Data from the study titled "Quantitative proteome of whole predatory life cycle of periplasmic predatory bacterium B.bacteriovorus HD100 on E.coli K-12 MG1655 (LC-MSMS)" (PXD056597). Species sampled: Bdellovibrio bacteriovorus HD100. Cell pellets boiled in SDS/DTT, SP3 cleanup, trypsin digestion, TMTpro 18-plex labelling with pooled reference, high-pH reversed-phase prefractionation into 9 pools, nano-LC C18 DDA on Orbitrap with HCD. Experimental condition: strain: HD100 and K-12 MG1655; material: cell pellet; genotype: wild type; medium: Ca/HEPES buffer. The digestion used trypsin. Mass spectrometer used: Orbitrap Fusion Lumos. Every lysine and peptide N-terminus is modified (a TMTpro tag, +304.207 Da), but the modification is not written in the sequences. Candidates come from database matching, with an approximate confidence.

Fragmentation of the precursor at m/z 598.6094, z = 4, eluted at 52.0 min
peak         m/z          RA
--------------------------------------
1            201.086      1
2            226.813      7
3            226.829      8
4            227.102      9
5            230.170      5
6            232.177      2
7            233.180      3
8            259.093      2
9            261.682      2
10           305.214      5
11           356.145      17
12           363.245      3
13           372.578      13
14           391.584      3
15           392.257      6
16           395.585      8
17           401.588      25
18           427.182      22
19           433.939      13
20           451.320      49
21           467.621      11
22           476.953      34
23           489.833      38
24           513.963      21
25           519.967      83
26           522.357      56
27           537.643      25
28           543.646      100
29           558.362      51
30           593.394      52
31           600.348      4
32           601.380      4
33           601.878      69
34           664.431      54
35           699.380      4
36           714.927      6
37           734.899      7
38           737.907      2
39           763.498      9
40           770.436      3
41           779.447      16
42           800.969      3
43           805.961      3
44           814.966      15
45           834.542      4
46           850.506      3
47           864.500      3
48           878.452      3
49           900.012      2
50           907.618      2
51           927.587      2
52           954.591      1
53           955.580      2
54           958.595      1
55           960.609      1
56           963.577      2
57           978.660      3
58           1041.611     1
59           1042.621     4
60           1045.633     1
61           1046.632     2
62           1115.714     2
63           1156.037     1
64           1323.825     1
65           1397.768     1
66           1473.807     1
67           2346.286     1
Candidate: GKLAHSPEEAVAAAK
Match confidence: near certain
Competing matches: none in contention
Elemental formula: C88[13C]21H182N22[15N]6O30
Calculated mass: 2390.4103 Da
Protein's organism: Bdellovibrio bacteriovorus
Order not fixed by the main ion series: G1-L3
Peak labels:
mz,ion
451.320,y1+ +K
522.357,y2+ +A
261.682,y2++
593.394,y3+ +A
664.431,y4+ +A
763.498,y5+ +V
834.542,y6+ +A
963.577,y7+ +E
907.618,b3+ +GKL
978.660,b4+ +A
489.833,b4++
1115.714,b5+ +H
558.362,b5++
372.578,b5+++
601.878,b6++ +S
401.588,b6+++
433.939,b7+++ +P
714.927,b8++ +E
476.953,b8+++
779.447,b9++ +E
519.967,b9+++
814.966,b10++ +A
543.646,b10+++
864.500,b11++ +V
900.012,b12++ +A
600.348,b12+++
770.436,b9-H2O++
805.961,b10-H2O++
201.086,int(EA)
227.102,int(PE)
259.093,int(EE)
356.145,int(PEE)
427.182,int(PEEA)
305.214,cleaved tag